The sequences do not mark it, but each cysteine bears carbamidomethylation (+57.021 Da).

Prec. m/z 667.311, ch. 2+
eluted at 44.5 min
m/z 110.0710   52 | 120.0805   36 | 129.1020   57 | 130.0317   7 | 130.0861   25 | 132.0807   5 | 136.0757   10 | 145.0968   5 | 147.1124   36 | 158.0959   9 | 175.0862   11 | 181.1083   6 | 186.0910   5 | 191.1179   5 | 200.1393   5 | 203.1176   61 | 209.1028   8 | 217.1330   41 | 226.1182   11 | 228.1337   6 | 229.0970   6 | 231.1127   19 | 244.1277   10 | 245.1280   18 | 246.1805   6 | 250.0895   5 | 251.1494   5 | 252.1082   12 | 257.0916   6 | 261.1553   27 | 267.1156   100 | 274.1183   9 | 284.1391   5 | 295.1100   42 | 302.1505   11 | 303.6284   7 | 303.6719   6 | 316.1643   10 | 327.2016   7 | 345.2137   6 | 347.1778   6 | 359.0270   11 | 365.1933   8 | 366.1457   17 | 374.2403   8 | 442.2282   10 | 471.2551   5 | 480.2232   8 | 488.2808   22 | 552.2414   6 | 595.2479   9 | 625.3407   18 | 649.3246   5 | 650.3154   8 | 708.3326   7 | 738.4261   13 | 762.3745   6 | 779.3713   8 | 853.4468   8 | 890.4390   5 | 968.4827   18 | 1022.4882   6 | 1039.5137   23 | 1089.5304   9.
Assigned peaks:
110.0710  imm H
120.0805  imm F
129.1020  y1-H2O
130.0861  y1-NH3
147.1124  y1
200.1393  NL-CO internal
228.1337  NL internal
231.1127  b2-CH4SO
244.1277  y2-NH3
251.1494  LH internal
252.1082  HN internal
261.1553  y2
267.1156  a2
295.1100  b2
302.1505  b3-CH4SO
365.1933  LHN internal
366.1457  b3
374.2403  y3
471.2551  y4-NH3
488.2808  y4
625.3407  y5
738.4261  y6
853.4468  y7
968.4827  y8
1022.4882  y9-NH3
1039.5137  y9
Potential peptides:
1. M(ox)FADDLHNLNK, probability 0.99
Mods: oxidation on M1
Formula: C57H88N16O19S
Monoisotopic mass: 1332.6132 Da
Share of listed intensity explained: 61%
Organism: Homo sapiens
Precursor neutral mass: 1332.607 Da
Stretches of unproven order: M1-F2

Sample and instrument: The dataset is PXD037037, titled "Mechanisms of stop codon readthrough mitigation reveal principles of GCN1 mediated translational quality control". The study covers Caenorhabditis elegans and Homo sapiens. Cleaved with trypsin. Acquisition: HCD on Q Exactive HF.